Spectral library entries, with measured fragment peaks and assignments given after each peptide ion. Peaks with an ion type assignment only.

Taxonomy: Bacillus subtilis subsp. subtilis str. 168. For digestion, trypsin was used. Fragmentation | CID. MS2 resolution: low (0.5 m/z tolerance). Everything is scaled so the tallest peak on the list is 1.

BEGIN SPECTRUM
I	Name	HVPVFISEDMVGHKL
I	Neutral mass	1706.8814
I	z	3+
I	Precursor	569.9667
m/z (Th)  Intensity  Ion
209.10  0.072  a2
237.14  0.104  b2
260.16  0.024  y2
390.92  0.024  b7++
433.22  0.024  b4
454.33  0.062  y4
455.47  0.017  y4 M+1
508.39  0.060  y9++
553.34  0.042  y5
580.33  0.078  b5
581.37  0.026  b5 M+1
638.58  0.025  y11++
684.46  0.029  y6
693.43  0.063  b6
694.47  0.024  b6 M+1
725.07  0.036  b13++
727.57  0.085  y13-H2O++
736.64  1.000  y13++
786.21  0.059  y14++
799.54  0.032  y7
800.47  0.015  y7 M+1
1015.67  0.047  y9
1016.61  0.021  y9 M+1
1024.64  0.026  b9
1025.67  0.012  b9 M+1
END SPECTRUM
Probability: 0.99

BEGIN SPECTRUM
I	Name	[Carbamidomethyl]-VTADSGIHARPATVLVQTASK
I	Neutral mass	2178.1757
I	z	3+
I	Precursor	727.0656
m/z (Th)  Intensity  Ion
258.19  0.030  b2
311.15  0.030  b3-H2O
444.18  0.027  b4
533.43  0.052  b10++
588.25  0.021  b6
636.17  0.068  y12++
671.70  0.083  y13++
740.22  0.138  y14++
796.71  0.043  y15++
825.22  0.141  y16++
838.48  0.031  b8
839.56  0.010  b8 M+1
845.55  0.025  y8
868.84  0.351  y17++
887.53  0.027  b17++
909.62  0.046  b9
926.26  0.350  y18++
952.77  0.113  y19-H2O++
961.80  1.000  y19++
1012.34  0.422  y20++
1017.42  0.131  y10 or b20++
END SPECTRUM
Probability: 0.85